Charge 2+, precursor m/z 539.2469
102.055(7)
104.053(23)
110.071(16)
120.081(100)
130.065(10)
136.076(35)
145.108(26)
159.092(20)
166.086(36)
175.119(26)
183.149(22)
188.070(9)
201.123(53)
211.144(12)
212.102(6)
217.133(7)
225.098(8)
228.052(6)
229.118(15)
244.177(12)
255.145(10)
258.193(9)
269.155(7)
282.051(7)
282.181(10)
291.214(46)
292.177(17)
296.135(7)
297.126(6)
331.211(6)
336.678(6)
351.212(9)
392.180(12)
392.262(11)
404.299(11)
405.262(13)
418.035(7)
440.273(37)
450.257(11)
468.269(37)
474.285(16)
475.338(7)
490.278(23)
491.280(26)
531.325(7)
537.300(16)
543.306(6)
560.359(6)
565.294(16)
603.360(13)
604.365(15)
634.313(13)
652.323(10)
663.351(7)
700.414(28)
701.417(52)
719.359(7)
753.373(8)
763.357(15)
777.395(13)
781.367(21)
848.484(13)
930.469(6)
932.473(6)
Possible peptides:
1. [+144.1021]-FLC[+57.0215]SEMF - 99%
Modified residues: an iTRAQ 4-plex tag on the N-terminus and carbamidomethylation on C3 | Molecular formula: C46[13C]3H72N9[15N]O13S2 | Precursor error: -0.0 ppm | Matched intensity: 30% | Backbone bonds with an ion: 6 of 6 | Protein: Actin-like protein 7A (Actl7a, Q9QY84) | Residues: 321-327 | Protein's organism: Mus musculus | Precursor neutral mass: 1076.479 Da | Residues the ladder does not order: none
Explained peaks:
| m/z | ion |
|---|---|
| 120.081 | imm F |
| 166.086 | y1 |
| 145.108 | intact tag |
| 104.053 | imm M |
| 781.367 | b5 |
| 292.177 | b1 |
| 537.300 | a3 |
| 565.294 | b3 |
| 763.357 | b5-H2O |
| 405.262 | b2 |
| 634.313 | b4-H2O |
| 652.323 | b4 |
| 753.373 | a5 |
| 102.055 | imm E |
| 297.126 | y2 |

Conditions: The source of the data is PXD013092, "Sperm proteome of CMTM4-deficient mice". Sample source (organism): Mus musculus. Sample details: material: sperm; itraq mix: Cmtm4 knockout and wild type. Enzyme used for proteolysis: trypsin. These spectra were measured on Q Exactive.